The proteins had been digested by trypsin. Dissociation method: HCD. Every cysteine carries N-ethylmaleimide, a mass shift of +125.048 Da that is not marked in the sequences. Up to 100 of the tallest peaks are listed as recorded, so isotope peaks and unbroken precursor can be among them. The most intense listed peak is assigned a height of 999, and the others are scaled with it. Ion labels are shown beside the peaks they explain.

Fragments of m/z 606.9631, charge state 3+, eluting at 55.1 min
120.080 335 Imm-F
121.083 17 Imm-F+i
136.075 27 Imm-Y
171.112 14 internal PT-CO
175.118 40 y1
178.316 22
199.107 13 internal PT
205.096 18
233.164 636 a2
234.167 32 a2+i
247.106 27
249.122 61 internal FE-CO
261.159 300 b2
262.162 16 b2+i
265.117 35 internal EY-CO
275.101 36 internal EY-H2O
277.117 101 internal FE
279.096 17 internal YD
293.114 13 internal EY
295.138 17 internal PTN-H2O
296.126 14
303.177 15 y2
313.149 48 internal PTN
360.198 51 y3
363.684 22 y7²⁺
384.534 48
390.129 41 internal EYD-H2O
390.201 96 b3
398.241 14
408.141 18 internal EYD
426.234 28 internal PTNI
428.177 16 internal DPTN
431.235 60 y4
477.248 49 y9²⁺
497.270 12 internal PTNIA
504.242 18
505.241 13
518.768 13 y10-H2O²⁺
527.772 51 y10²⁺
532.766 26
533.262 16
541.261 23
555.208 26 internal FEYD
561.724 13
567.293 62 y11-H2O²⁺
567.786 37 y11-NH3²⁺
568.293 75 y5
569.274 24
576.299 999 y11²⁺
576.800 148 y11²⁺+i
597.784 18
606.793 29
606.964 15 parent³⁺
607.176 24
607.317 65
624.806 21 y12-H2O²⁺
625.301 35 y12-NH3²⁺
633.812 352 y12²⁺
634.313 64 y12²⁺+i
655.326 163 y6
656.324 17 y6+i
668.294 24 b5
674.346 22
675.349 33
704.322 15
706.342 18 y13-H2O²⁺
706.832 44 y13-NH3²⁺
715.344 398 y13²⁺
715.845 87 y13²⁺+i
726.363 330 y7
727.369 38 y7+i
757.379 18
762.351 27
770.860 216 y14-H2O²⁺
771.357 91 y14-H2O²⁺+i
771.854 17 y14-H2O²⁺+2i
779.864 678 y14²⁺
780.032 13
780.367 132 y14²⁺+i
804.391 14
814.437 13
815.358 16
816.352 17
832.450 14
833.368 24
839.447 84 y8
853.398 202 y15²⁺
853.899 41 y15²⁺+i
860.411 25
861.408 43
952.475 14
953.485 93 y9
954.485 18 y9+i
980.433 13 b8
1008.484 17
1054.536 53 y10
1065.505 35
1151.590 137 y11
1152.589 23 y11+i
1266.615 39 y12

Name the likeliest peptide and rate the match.
- LFEYDPTNIASHAGQR	99%